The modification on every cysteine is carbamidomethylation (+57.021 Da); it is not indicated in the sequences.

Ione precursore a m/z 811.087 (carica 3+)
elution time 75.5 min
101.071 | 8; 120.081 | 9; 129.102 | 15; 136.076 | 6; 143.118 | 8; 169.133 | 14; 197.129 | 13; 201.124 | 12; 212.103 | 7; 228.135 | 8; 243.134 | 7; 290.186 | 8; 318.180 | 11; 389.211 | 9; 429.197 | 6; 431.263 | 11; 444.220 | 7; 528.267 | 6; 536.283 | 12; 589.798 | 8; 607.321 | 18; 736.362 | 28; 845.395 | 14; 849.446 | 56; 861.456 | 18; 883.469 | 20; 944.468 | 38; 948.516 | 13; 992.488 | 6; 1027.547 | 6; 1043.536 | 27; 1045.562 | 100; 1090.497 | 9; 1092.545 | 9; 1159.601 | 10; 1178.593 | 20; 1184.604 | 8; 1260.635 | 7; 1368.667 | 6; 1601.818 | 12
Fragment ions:
101.071 → imm. Q
120.081 → imm. F
129.102 → y1-H2O
169.133 → internal-PV-CO
197.129 → internal-PV
201.124 → y2-NH3
212.103 → internal-NP
228.135 → b5-H2O 2+
243.134 → internal-LE
389.211 → y4
536.283 → y5
607.321 → y6
736.362 → y7
845.395 → b8
849.446 → y8
944.468 → b9
948.516 → y9
1027.547 → y10-H2O
1043.536 → b10
1045.562 → y10
1159.601 → y11
1368.667 → b13-H2O
Suggested sequence: SKGSLEDQVVQTNPVLEAFGNAK
Estimated probability: 0.99
Formula: C105H171N29O37 | Calculated monoisotopic mass: 2430.2391 Da | Bonds covered: 11 of 22 | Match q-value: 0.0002 | Measured neutral mass: 2430.239 Da

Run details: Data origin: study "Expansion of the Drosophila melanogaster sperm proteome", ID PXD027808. Source organism: Drosophila melanogaster. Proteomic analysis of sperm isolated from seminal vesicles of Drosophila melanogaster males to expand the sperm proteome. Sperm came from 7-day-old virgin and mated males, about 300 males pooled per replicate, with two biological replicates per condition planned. Experimental condition: strain: w1118; material: sperm from seminal vesicles; time: 7 days old; medium: cornmeal medium. Protein cleavage by trypsin. Instrument | Q Exactive.